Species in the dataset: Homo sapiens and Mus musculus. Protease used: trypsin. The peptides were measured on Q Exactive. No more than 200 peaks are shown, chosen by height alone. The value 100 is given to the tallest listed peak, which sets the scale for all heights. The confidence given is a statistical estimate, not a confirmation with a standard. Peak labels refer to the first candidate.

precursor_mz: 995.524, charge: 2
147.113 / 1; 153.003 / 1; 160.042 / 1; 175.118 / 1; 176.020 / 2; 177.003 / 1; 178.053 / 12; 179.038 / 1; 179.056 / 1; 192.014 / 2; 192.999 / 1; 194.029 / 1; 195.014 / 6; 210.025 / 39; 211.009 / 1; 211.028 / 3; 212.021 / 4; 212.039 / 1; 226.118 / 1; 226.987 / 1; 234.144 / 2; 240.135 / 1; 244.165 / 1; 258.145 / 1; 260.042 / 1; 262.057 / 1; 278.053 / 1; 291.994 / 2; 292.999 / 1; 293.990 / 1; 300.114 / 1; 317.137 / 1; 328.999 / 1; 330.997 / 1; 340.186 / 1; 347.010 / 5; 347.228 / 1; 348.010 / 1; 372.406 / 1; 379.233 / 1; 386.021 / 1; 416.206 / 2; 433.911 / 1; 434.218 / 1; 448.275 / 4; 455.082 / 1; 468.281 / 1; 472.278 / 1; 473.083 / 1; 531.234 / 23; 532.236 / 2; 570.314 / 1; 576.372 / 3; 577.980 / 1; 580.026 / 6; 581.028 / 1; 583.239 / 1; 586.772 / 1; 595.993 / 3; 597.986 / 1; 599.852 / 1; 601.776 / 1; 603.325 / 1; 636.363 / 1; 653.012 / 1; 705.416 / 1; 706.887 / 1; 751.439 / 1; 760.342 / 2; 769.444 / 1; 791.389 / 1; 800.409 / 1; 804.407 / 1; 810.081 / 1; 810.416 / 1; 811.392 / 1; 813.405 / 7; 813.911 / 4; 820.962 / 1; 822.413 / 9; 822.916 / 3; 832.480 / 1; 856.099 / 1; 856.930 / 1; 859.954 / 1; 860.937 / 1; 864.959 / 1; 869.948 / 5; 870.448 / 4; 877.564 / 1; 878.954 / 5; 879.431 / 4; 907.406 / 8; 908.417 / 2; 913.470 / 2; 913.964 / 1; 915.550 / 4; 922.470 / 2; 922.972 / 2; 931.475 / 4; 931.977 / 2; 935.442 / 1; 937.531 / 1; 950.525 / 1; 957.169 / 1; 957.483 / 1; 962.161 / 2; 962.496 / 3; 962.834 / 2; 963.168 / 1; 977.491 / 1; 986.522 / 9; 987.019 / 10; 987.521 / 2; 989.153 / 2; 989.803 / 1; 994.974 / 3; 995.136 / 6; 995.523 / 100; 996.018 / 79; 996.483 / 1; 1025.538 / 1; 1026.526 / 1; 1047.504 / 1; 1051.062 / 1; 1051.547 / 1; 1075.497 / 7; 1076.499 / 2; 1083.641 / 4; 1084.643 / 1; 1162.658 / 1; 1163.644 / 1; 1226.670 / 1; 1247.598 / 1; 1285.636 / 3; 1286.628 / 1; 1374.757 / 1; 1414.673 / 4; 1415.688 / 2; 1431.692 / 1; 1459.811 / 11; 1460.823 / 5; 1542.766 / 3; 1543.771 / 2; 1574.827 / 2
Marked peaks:
147.11 y1
234.14 y2
240.14 internal EK-18
258.15 internal EK
300.11 b2-17
317.14 b2
340.19 internal PIE
347.23 y3
379.23 internal PAPI
416.21 b3
448.28 y4
468.28 internal PIEK
472.28 internal IEKT
531.23 b4
532.24 b4+i
576.37 y5
586.77 b11^2
705.42 y6
760.34 b7
813.41 b15-18^2
813.91 b15-18^2+i
822.41 b15^2
822.92 b15^2+i
869.95 b16-18^2
870.45 b16-18^2+i
878.95 b16^2
907.41 b8
908.42 b8+i
913.47 b17-18^2
913.96 b17-18^2+i
915.55 y8
922.47 b17^2
922.97 b17^2+i
986.52 prec-18^2
987.02 prec-18^2+i
987.52 prec-18^2+2i
995.52 prec^2
996.02 prec^2+i
1047.50 a10
1075.50 b10
1076.50 b10+i
1083.64 y10
1084.64 y10+i
1285.64 b12
1414.67 b13
1415.69 b13+i
1459.81 y14
1460.82 y14+i
1542.77 b14
1543.77 b14+i
1574.83 y15
Sequence: C[Carbamidomethyl]RVN[Deamidated]SAAFPAPIEKTISK [0.99]
Modified residues: carbamidomethylation on C1 and deamidation on N4
Formula: C87H144N24O27S
Theoretical neutral mass: 1989.0353 Da
Intensity explained: 67%
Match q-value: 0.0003
Order not fixed by the main ion series: C1-R2, S5-A7, P9-A10